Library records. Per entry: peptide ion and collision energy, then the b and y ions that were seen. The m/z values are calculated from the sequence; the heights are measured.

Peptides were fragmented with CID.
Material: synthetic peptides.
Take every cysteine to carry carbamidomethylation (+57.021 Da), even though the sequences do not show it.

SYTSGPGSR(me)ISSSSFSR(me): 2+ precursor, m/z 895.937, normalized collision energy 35
276.1666 [0.03] y2
352.1503 [0.05] b3
423.2350 [0.06] y3
439.1823 [0.01] b4
442.7273 [0.05] y8^2+
454.2170 [0.03] b9^2+
496.2038 [0.06] b5
510.2671 [0.13] y4
527.7856 [0.09] y9^2+
554.2751 [0.04] b11^2+
571.3016 [0.06] y10^2+
593.2566 [0.01] b6
597.2991 [0.14] y5
599.8124 [0.05] y11^2+
641.3071 [0.10] b13^2+
648.3387 [0.33] y12^2+
650.2780 [0.05] b7
676.8495 [0.32] y13^2+
684.3311 [0.27] y6
720.3655 [0.22] y14^2+
737.3101 [0.08] b8
758.3574 [0.04] b15^2+
770.8893 [0.23] y15^2+
771.3632 [1.00] y7
801.8734 [0.04] b16^2+
852.4210 [0.20] y16^2+
884.4472 [0.61] y8
907.4268 [0.11] b9
1020.5109 [0.14] b10
1054.5640 [0.06] y9
1107.5430 [0.20] b11
1141.5961 [0.01] y10
1194.5750 [0.17] b12
1198.6174 [0.01] y11
1281.6069 [0.12] b13
1295.6703 [0.02] y12
1352.6917 [0.01] y13
1368.6390 [0.12] b14
1515.7074 [0.24] b15
1602.7394 [0.52] b16

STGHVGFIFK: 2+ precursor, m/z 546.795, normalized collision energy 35
189.0870 [0.04] b2
241.6215 [0.01] b5^2+
294.1812 [0.28] y2
355.7154 [0.01] y6^2+
383.1674 [0.22] b4
400.2085 [0.02] b8^2+
407.2653 [0.13] y3
424.2449 [0.53] y7^2+
452.7556 [1.00] y8^2+
473.7427 [0.02] b9^2+
482.2358 [0.37] b5
503.2794 [0.26] y9^2+
539.2573 [0.06] b6
554.3337 [0.06] y4
611.3552 [0.76] y5
686.3256 [0.16] b7
710.4236 [0.52] y6
799.4097 [0.30] b8
847.4825 [0.07] y7
904.5040 [0.22] y8
946.4781 [0.22] b9

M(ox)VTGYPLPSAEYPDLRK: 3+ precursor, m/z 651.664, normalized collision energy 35
247.1111 [0.07] b2
348.1588 [0.03] b3
396.2242 [0.02] y6^2+
416.2980 [0.03] y3
568.2436 [0.07] b5
588.3064 [0.10] y10^2+
628.3777 [0.05] y5
693.3748 [0.46] y12^2+
774.9065 [0.10] y13^2+
778.3804 [0.02] b7
791.4410 [0.02] y6
803.4172 [0.36] y14^2+
853.9410 [1.00] y15^2+
903.4753 [0.04] y16^2+
1175.6055 [0.02] y10

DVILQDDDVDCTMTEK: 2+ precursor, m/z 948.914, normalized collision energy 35
276.1554 [0.02] y2
328.1867 [0.22] b3
377.2031 [0.17] y3
441.2708 [0.20] b4
492.2122 [0.01] y8^2+
508.2436 [0.12] y4
569.3293 [0.10] b5
609.2913 [0.23] y5
664.7527 [0.01] y11^2+
684.3563 [0.05] b6
728.7820 [0.05] y12^2+
769.3219 [0.25] y6
785.3240 [1.00] y13^2+
799.3832 [0.09] b7
841.8660 [0.63] y14^2+
884.3488 [0.83] y7
891.4002 [0.04] y15^2+
914.4102 [0.16] b8
983.4172 [0.19] y8
1013.4786 [0.37] b9
1098.4442 [0.17] y9
1128.5055 [0.12] b10
1213.4712 [0.24] y10
1288.5361 [0.10] b11
1328.4980 [0.79] y11
1389.5839 [0.06] b12
1456.5566 [0.47] y12
1520.6244 [0.16] b13
1569.6407 [0.21] y13
1621.6720 [0.06] b14
1750.7146 [0.08] b15

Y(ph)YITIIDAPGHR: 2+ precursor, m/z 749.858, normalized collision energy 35
369.1993 [0.01] y3
407.1003 [0.24] b2
466.2521 [0.37] y4
520.1843 [0.22] b3
537.2892 [0.51] y5
546.8116 [0.02] y10^2+
621.2320 [0.20] b4
652.3162 [0.52] y6
734.3161 [0.31] b5
765.4002 [1.00] y7
847.4001 [0.18] b6
878.4843 [0.16] y8
962.4271 [0.14] b7
979.5320 [0.27] y9
1033.4642 [0.09] b8
1092.6160 [0.13] y10
1255.6793 [0.01] y11
1324.5973 [0.04] b11

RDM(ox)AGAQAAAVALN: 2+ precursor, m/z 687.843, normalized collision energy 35
317.1819 [0.04] y3
416.2504 [0.02] y4
444.7032 [0.03] b9^2+
480.2218 [0.18] b10^2+
487.2875 [0.02] y5
529.7560 [0.48] b11^2+
558.3246 [0.01] y6
565.2746 [0.86] b12^2+
618.2664 [0.02] b6
621.8166 [1.00] b13^2+
629.3617 [0.03] y7
746.3250 [0.03] b7
817.3621 [0.04] b8
888.3992 [0.08] b9
959.4363 [0.15] b10
1058.5048 [0.19] b11
1129.5419 [0.04] b12